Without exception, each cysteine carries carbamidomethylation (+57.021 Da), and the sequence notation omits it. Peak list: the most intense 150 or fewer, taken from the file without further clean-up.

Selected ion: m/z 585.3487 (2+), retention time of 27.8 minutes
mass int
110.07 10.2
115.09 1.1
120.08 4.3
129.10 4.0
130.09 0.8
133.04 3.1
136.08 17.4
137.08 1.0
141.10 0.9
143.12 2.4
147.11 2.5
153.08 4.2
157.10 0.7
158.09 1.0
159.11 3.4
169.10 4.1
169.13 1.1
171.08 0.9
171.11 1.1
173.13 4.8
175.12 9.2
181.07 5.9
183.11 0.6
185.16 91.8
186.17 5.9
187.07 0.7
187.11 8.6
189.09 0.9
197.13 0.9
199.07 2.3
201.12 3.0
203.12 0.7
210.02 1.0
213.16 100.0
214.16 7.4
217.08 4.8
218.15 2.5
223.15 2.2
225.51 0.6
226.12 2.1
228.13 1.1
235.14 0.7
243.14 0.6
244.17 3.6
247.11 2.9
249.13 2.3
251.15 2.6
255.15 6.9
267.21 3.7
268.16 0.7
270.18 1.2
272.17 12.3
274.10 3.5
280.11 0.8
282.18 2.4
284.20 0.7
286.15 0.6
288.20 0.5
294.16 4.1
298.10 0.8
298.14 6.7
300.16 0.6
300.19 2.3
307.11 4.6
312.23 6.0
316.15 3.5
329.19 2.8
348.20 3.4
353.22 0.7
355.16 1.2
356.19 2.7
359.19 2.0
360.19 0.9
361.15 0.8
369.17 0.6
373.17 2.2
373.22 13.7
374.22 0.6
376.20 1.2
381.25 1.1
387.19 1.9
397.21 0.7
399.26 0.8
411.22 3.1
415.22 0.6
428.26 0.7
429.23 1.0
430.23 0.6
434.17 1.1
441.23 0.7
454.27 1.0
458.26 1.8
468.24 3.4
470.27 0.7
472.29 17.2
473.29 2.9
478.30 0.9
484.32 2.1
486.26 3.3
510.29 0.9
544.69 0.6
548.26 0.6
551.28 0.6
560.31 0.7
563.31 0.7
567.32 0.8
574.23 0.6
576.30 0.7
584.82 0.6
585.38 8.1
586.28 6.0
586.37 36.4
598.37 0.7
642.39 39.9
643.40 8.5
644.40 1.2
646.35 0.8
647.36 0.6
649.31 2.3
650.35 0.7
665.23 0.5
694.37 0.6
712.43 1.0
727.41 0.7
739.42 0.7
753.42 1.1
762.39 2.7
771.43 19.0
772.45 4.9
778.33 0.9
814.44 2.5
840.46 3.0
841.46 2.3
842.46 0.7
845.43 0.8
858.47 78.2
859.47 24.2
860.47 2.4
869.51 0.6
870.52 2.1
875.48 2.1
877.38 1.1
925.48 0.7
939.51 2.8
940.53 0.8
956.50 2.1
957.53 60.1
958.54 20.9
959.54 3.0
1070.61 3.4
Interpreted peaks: y1 (175.12); y2 (272.17); y3 (373.22); y4 (472.29); y6 (642.39); y7 (771.43); y8 (858.47); y9 (957.53); y10 (1070.61); b2 (213.16); b3 (312.23); b4 (399.26); y1-NH3 (158.09); y2-NH3 (255.15); y3-NH3 (356.19); y4-H2O (454.27); y7-H2O (753.42); y8-H2O (840.46); y9-H2O++ (470.27); b4-H2O (381.25); b5-H2O (510.29); b6-H2O (567.32); a2 (185.16); GI-CO internal (143.12); VS-CO internal (159.11); VS-H2O internal (169.10); GI internal (171.11); VT-CO internal (173.13); VT-H2O internal (183.11); EG internal (187.07); VS internal (187.11); SE-CO internal (189.09); SE-H2O internal (199.07); VT internal (201.12); SE internal (217.08); GIV internal (270.18); SEG internal (274.10); LVS-H2O internal (282.18); VSE-H2O internal (298.14); EGI internal (300.16); LVS internal (300.19); VSE internal (316.15); VSEG internal (373.17); SEGI internal (387.19); LVSE internal (429.23); a2 M+1 (186.17); b2 M+1 (214.16); y3 M+1 (374.22); LVSE internal M+1 (430.23); y4 M+1 (473.29); y6 M+1 (643.40); y6 M+2 (644.40); y8-H2O M+1 (841.46); y8-H2O M+2 (842.46); y8 M+1 (859.47); y8 M+2 (860.47); y9 M+1 (958.54); y9 M+2 (959.54)
Best hit: VLVSEGIVTPR
Assignment confidence: 99%
Alternatives: none found
Modifications: none | Calculated monoisotopic mass: 1168.6816 Da | Error: +1.1 ppm | Share of listed intensity explained: 74% | From protein: Low-density lipoprotein receptor-related protein 2 (LRP2, P98164) | Precursor neutral mass: 1168.683 Da | Residues whose order the peaks leave open: G6-I7

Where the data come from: In terms of species, the sample is from Homo sapiens. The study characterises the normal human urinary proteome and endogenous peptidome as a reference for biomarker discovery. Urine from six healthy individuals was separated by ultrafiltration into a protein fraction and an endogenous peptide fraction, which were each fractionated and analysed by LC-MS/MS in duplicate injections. Experimental condition: material: urine; clinical group: healthy; extract: protein fraction (ultrafiltration retentate, digested); fraction: fraction 3-5; method: LC-MS/MS, Q Exactive. These are HCD spectra.